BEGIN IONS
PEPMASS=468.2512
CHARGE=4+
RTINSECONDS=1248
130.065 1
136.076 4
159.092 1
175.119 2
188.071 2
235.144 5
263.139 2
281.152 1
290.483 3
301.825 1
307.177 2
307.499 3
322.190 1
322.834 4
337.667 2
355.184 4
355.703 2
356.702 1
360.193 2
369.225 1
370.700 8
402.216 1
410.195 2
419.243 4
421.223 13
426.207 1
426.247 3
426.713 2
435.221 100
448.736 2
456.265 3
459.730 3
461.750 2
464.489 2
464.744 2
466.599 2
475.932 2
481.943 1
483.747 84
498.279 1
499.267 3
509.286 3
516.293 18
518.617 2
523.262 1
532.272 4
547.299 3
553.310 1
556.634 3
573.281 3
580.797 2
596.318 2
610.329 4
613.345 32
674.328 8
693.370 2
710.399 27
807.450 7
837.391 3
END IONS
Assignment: GR[Methyl]GGR[Methyl]GGNEPPPPPPPFR
Conf.: likely
Neutral mass: 1868.976 Da
Marked peaks:
* 435.221 = b9^2+
* 483.747 = b10^2+
* 613.345 = y5
* 710.399 = y6
* 516.293 = y4
* 370.700 = b8^2+
* 807.450 = y7
* 532.272 = b11^2+
* 322.834 = b10^3+
* 355.184 = b11^3+
* 419.243 = y3
* 499.267 = y4-NH3
* 290.483 = b9^3+
* 355.703 = y6^2+
* 596.318 = y5-NH3
* 175.119 = y1
* 580.797 = b12^2+
* 693.370 = y6-NH3
* 307.177 = y5^2+
* 402.216 = y3-NH3
* 498.279 = y4-H2O
* 322.190 = y2

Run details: Organism: Homo sapiens. Urea lysis, reduction, alkylation, trypsin digestion, C18 desalting; immunoaffinity enrichment (MethylScan) with mono-methyl, asymmetric and symmetric dimethyl arginine motif antibodies; STAGE tip cleanup, secondary trypsin digest; label-free LC-MS/MS on Orbitrap Fusion Lumos. Enzymatic digestion was performed using trypsin. The peptide ions were fragmented by HCD.